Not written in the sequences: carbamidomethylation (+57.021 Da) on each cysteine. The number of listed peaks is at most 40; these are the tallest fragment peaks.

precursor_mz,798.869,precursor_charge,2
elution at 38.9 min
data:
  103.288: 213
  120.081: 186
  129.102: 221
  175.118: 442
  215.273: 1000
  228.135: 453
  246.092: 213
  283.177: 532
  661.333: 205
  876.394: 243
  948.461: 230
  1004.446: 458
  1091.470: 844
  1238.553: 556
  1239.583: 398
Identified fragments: 175.118 y1+ +R, 876.394 y7+, 1004.446 y9+ +GA, 1091.470 y10+ +S, 1238.553 y11+ +F, 228.135 b3+ +LGG, 120.081 imm(F)
Match: LGGMFSGATDEQVER
Probability: 90%
Theoretical neutral mass: 1595.7250 Da
Protein: Nonaprenyl diphosphate synthase (grcC1, O06428)
Protein's organism: Mycobacterium tuberculosis
Stretches of unproven order: L1-G3, G7-A8, T9-E14

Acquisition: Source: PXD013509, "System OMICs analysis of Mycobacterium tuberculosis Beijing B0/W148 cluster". Origin (species): Mycobacterium tuberculosis. Conditions of this sample: material: cells; medium: Middlebrook 7H9 with OADC; extract: whole-cell lysate, in-gel trypsin digest. Proteolysis was carried out with trypsin. Spectrometer: Q Exactive.